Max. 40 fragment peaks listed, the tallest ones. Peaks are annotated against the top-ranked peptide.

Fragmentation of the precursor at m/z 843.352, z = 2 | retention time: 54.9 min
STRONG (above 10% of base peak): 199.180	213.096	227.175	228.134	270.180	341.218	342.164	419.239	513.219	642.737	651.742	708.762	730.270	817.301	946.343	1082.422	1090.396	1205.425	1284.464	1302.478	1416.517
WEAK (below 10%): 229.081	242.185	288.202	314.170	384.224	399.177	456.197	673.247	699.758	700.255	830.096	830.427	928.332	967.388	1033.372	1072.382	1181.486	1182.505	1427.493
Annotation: 213.096 y2 +GH | 399.177 y3 +W | 456.197 y4 +G | 513.219 y5 +G | 673.247 y6 +C[Carbamidomethyl] | 730.270 y7 +G | 817.301 y8 +S | 946.343 y9 +E | 1033.372 y10 +S | 1090.396 y11 +G | 1205.425 y12 +D | 1302.478 y13 +P | 651.742 y13++ | 1416.517 y14 +N | 708.762 y14++ | 270.180 b2 +[Carbamyl]-LI | 384.224 b3 +N | 928.332 y9-H2O | 1072.382 y11-H2O | 1284.464 y13-H2O | 642.737 y13-H2O++ | 699.758 y14-H2O++ | 700.255 y14-NH3++ | 242.185 a2 | 228.134 int(IN)
Interpretation: [Carbamyl]-LINPDGSESGC[Carbamidomethyl]GGWGH
Certainty: secure, 99%
Could also be: none
Modifications: carbamylation on the N-terminus and carbamidomethylation on C11; Molecular formula: C69H100N22O26S; Matched intensity: 79%; Protein: N-acetyl-D-glucosamine kinase (NAGK, Q9UJ70); Position in protein: 133-148; Observed mass: 1684.689 Da

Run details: Source organism: Homo sapiens. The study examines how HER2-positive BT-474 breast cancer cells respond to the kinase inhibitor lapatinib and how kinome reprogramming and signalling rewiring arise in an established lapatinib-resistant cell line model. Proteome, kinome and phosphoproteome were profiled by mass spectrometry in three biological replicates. Sample details: strain: BT-474; material: cultured breast cancer cells; extract: full proteome, hydrophilic strong anion exchange fractionation; fraction: 21. Fragmentation by HCD.